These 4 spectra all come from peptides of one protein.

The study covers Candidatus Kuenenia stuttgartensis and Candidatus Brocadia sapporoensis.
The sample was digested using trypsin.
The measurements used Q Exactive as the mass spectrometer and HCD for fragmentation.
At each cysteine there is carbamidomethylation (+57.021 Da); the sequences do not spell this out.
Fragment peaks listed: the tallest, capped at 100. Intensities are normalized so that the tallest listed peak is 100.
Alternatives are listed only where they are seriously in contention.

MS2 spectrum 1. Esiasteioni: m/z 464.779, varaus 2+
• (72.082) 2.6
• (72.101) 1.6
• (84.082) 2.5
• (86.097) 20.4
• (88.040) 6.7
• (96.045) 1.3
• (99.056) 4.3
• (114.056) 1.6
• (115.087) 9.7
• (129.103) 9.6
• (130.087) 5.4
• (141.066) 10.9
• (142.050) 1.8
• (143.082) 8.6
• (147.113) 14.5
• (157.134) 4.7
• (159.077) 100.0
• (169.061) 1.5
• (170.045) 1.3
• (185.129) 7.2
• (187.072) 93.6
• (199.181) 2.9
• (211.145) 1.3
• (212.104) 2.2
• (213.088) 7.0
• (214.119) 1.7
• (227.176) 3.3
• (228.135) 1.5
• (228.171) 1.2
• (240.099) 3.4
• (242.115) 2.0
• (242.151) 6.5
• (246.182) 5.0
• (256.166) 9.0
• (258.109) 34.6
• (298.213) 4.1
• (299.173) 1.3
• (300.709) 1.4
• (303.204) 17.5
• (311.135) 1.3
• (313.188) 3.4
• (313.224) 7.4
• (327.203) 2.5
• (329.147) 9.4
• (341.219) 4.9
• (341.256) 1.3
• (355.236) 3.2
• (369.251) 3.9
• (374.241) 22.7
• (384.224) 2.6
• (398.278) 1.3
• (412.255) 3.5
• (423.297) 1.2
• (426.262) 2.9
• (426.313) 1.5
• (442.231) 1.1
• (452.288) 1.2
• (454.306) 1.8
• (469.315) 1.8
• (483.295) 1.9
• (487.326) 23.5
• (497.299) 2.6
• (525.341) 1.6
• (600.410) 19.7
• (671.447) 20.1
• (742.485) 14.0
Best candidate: DAAAILAGVK
Chance of being right: 99%
Assigned peaks:
- a2, 159.08
- b2, 187.07
- b3, 258.11
- y5, 487.33
- y4, 374.24
- immonium L/I, 86.10
- y7, 671.45
- y6, 600.41
- y3, 303.20
- y1, 147.11
- y8, 742.49
- AA-CO internal, 115.09
- y1-H2O, 129.10
- b4, 329.15
- AAI internal, 256.17
- AA internal, 143.08
- AI internal, 185.13
- a1, 88.04
- LAG internal, 242.15
- y1-NH3, 130.09
- y2, 246.18
- LAGV internal, 341.22
- AI-CO internal, 157.13
- AIL internal, 298.21
- AAIL internal, 369.25
- b3-H2O, 240.10
- IL internal, 227.18
- ILAG internal, 355.24
- IL-CO internal, 199.18
- immonium V, 72.08
- immonium K-NH3, 84.08
- AAAI internal, 327.20
- AAA internal, 214.12
- b2-H2O, 169.06
- AGV internal, 228.14
- y6^2, 300.71
- b4-H2O, 311.14
- y2-H2O, 228.17
- b5, 442.23

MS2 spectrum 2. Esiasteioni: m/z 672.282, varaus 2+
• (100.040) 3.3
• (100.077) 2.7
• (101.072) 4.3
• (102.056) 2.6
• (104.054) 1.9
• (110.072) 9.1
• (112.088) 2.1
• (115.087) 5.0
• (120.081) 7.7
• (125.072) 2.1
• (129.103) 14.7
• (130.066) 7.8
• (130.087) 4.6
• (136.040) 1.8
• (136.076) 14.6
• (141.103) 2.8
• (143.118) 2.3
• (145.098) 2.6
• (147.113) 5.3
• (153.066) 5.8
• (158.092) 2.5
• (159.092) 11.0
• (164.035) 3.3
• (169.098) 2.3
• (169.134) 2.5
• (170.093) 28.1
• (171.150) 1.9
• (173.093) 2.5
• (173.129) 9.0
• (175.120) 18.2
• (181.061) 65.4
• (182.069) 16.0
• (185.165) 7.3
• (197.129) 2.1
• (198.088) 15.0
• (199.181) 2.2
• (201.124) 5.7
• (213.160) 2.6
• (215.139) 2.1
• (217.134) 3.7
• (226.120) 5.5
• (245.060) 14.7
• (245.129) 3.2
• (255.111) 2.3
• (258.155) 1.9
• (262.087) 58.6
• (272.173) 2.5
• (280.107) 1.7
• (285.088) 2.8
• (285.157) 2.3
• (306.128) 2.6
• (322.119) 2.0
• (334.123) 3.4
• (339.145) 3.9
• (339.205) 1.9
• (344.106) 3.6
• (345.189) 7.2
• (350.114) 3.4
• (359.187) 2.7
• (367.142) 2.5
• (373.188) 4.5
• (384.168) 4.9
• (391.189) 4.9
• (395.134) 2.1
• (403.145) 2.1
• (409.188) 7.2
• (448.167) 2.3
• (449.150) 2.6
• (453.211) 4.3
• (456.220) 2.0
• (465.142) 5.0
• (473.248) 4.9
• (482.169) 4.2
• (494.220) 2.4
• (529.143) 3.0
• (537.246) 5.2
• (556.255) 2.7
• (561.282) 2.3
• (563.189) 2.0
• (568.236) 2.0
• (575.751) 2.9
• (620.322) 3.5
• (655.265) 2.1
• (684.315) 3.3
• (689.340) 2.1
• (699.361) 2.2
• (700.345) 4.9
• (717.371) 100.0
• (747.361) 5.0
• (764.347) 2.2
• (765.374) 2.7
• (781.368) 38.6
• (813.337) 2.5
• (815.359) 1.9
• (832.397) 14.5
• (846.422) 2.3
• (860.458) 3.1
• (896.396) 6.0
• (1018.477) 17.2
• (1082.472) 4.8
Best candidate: NM[Oxidation]WDPFQSM[Oxidation]R
Chance of being right: 99%
Assigned peaks:
- y6-CH4SO, 717.37
- b2, 262.09
- y6, 781.37
- y1, 175.12
- y8-CH4SO, 1018.48
- b2-CH4SO, 198.09
- b2-NH3, 245.06
- y7-CH4SO, 832.40
- immonium W, 159.09
- immonium F, 120.08
- y3, 409.19
- y3-CH4SO, 345.19
- y7, 896.40
- y4, 537.25
- y6^2, 391.19
- b3-CH4SO, 384.17
- y4-CH4SO, 473.25
- y8, 1082.47
- PFQ internal, 373.19
- immonium Q, 101.07
- y5, 684.32
- y6-CH4SO^2, 359.19
- M[Oxidation]WD internal, 449.15
- y1-NH3, 158.09
- b3, 448.17
- y6-NH3, 764.35
- immonium R-NH3, 112.09
- b4, 563.19
- y2-CH4SO, 258.16
- immonium M, 104.05

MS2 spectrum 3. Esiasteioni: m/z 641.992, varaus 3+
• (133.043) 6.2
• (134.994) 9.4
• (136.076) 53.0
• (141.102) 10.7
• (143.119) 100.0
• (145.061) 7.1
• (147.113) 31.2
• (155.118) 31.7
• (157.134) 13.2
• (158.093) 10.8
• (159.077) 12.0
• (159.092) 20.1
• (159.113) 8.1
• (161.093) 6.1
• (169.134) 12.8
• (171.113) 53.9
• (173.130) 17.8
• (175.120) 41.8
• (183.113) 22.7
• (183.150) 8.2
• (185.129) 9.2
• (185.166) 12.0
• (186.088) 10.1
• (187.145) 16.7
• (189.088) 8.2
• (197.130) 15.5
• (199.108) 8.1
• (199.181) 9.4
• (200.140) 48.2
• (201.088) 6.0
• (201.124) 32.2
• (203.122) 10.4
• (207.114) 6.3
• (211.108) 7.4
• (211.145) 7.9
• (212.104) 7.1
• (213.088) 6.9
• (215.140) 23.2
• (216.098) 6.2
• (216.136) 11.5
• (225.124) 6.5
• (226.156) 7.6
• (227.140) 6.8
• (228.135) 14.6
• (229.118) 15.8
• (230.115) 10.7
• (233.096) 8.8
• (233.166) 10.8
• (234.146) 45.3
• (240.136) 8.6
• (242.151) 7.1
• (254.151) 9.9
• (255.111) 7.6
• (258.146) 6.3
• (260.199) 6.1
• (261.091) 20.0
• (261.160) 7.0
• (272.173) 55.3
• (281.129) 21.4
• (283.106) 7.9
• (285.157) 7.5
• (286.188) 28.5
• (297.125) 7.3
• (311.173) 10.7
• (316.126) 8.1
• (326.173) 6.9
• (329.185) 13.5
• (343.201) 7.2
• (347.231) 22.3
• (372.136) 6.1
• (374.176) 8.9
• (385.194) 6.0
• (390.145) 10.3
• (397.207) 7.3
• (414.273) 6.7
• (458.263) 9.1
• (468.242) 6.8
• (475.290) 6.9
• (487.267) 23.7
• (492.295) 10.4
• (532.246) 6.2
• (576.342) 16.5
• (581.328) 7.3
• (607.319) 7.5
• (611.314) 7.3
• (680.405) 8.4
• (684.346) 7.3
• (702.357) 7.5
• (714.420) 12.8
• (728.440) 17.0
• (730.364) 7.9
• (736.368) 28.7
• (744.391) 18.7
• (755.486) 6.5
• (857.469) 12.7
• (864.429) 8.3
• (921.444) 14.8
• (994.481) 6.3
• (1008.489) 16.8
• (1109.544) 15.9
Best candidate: AVTGLMELTSGQCTQLSK
Chance of being right: 99%
Assigned peaks:
- a2, 143.12
- b2, 171.11
- y2, 234.15
- y1, 147.11
- y6, 736.37
- y3, 347.23
- y9, 1008.49
- y5, 576.34
- y10, 1109.54
- y8, 921.44
- b4, 329.19
- y2-H2O, 216.14
- b4-H2O, 311.17
- QCT internal, 390.15
- b3-H2O, 254.15
- y4-NH3, 458.26
- LME internal, 374.18
- VTG-H2O internal, 240.14
- y7, 864.43
- b7, 702.36
- b7-H2O, 684.35
- TQL internal, 343.20
- y4, 475.29
- VTG internal, 258.15
- immonium C(cam), 133.04
- QCT-H2O internal, 372.14

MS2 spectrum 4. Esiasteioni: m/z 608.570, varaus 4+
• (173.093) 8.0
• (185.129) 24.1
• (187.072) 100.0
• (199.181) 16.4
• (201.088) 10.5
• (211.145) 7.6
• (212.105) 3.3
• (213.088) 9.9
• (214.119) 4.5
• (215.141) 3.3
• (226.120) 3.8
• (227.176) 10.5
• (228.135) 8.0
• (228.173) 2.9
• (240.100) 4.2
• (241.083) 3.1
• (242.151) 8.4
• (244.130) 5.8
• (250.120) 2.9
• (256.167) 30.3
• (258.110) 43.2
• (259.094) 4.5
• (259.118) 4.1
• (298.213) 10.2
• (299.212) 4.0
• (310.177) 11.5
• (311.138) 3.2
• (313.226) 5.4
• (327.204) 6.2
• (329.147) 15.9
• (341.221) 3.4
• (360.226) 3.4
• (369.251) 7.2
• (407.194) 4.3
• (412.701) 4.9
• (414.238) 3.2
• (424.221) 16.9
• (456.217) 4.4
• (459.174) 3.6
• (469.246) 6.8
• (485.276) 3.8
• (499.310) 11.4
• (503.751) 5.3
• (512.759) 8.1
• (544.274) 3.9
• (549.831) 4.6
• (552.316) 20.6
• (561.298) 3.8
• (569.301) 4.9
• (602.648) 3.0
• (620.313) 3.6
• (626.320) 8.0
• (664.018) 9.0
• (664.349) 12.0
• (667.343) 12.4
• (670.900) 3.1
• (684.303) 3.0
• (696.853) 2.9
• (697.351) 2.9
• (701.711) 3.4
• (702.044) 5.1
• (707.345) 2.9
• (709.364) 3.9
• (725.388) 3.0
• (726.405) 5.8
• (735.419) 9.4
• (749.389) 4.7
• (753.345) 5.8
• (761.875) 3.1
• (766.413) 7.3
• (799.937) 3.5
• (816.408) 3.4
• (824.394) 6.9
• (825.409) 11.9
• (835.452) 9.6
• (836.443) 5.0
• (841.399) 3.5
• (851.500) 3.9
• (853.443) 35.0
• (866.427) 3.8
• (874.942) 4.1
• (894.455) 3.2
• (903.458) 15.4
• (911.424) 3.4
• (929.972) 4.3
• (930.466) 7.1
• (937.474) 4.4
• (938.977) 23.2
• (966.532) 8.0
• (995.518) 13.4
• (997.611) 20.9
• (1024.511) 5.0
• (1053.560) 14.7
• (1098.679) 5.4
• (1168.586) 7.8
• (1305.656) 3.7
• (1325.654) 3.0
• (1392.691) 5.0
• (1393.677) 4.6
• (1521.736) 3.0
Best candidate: DAAAILAGVKESHDSISVDKNYK
Chance of being right: 99%
Assigned peaks:
- b2, 187.07
- b3, 258.11
- y7, 853.44
- AAI internal, 256.17
- AI internal, 185.13
- y17^2, 938.98
- y4, 552.32
- y3, 424.22
- IL-CO internal, 199.18
- b4, 329.15
- y16^2, 903.46
- y9, 1053.56
- y18^2, 995.52
- y5, 667.34
- y18^3+i, 664.35
- y14^2, 825.41
- y2, 310.18
- IL internal, 227.18
- AIL internal, 298.21
- y18^3, 664.02
- LAG internal, 242.15
- AGV internal, 228.14
- y17^3, 626.32
- y8, 966.53
- y10, 1168.59
- y6, 766.41
- AAIL internal, 369.25
- y17-NH3^2, 930.47
- AAAI internal, 327.20
- DK internal, 244.13
- y19^3+i, 702.04
- y12, 1392.69
- y6-NH3, 749.39
- AAA internal, 214.12
- y17-H2O^2, 929.97
- y3-NH3, 407.19
- b3-H2O, 240.10
- y15^2, 874.94
- y15-NH3^2, 866.43
- y11, 1305.66
- y14-H2O^2, 816.41
- LAGV internal, 341.22
- y19^3, 701.71
- y16-H2O^2, 894.46
- b4-H2O, 311.14
- GVKE internal, 414.24
- y13, 1521.74
- y20^3, 725.39
- VK internal, 228.17

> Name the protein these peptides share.
Small soluble cyt c (naxL, Q1Q7P4, Kuenenia stuttgartiensis).

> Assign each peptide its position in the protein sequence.
NMWDPFQSMR (34-43), AVTGLMELTSGQCTQLSK (44-61), DAAAILAGVK (62-71), DAAAILAGVKESHDSISVDKNYK (62-84).

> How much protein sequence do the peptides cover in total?
38%, that is 51 of 135 residues.